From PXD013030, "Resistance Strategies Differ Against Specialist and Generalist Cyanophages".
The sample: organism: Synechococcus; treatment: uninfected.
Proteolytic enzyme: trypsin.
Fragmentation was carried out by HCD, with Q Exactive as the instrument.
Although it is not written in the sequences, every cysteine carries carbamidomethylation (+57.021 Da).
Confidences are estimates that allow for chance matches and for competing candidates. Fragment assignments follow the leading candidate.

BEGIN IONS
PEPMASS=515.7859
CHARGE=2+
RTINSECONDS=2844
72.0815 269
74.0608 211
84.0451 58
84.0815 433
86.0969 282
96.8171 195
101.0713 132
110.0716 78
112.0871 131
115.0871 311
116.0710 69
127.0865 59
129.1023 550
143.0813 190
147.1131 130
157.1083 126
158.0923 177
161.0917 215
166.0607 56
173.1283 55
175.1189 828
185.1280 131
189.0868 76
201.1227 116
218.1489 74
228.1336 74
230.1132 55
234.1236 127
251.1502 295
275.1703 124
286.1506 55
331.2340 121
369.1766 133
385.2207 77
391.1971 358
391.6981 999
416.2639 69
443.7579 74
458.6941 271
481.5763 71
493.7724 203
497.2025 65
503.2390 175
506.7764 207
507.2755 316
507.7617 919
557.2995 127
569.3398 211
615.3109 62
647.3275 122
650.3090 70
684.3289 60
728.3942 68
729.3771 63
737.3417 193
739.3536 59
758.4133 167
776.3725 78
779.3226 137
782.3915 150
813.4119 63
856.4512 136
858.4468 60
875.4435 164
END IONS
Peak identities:
y1 +R	175.12
y3 +LQ	416.26
b2 +VT	201.12
b5 +REE	615.31
b6 +L	728.39
b7 +Q	856.45
y1-H2O	157.11
y1-NH3	158.09
y2-NH3	286.15
y6-NH3	813.41
a2	173.13
precursor-H2O^2	506.78
precursor-NH3^2	507.28
imm V	72.08
imm T	74.06
imm E-H2O	84.05
imm L/I	86.10
imm Q	101.07
imm R-NH3	112.09
Proposed sequence: VTREELQR (almost certain)
Elemental formula: C42H75N15O15
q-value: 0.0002
Observed mass: 1029.557 Da
Residues the ladder does not order: V1-T2, R3-E5
Likely also present: RVEALCQR, 2+, precursor 516.27. Ions: b3 385.22, b5 569.34, y5 647.33, y6 776.37, y7 875.44